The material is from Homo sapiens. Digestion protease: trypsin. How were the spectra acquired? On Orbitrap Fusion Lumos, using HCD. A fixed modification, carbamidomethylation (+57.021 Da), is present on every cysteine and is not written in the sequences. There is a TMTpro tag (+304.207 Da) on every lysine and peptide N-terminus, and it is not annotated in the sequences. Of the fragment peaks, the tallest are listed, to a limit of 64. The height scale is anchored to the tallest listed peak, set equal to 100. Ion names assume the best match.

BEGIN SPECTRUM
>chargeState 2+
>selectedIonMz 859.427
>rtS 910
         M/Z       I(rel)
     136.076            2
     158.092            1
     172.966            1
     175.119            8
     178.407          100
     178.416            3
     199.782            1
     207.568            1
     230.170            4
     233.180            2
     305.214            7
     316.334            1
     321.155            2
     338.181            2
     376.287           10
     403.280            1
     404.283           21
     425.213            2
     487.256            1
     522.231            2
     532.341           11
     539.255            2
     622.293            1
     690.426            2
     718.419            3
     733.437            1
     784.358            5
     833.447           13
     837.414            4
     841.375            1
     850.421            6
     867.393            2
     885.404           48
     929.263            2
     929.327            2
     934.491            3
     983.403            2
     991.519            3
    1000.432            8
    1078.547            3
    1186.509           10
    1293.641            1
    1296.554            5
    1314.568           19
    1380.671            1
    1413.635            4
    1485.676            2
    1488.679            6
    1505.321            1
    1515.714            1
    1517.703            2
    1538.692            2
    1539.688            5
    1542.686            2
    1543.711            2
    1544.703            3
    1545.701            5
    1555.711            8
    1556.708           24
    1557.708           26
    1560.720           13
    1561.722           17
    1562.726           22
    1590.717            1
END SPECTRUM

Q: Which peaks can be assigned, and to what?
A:
175.119	y1
338.181	y2
425.213	y3
539.255	y4
784.358	y7
885.404	y8
1000.432	y9
1186.509	y10
1314.568	y11
404.283	b1
532.341	b2
718.419	b3
833.447	b4
934.491	b5
991.519	b6
1078.547	b7
1293.641	b9
1380.671	b10
158.092	y1-NH3
321.155	y2-NH3
522.231	y4-NH3
622.293	y5-H2O
867.393	y8-H2O
983.403	y9-NH3
1296.554	y11-H2O
376.287	a1
690.426	a3
850.421	parent-H2O^2+
136.076	imm. Y
305.214	intact tag

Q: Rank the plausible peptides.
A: VQWDTGSTNSYR
Confidence in the match: 0.99

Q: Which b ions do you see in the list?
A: b1, b2, b3, b4, b5, b6, b7, b9 and b10.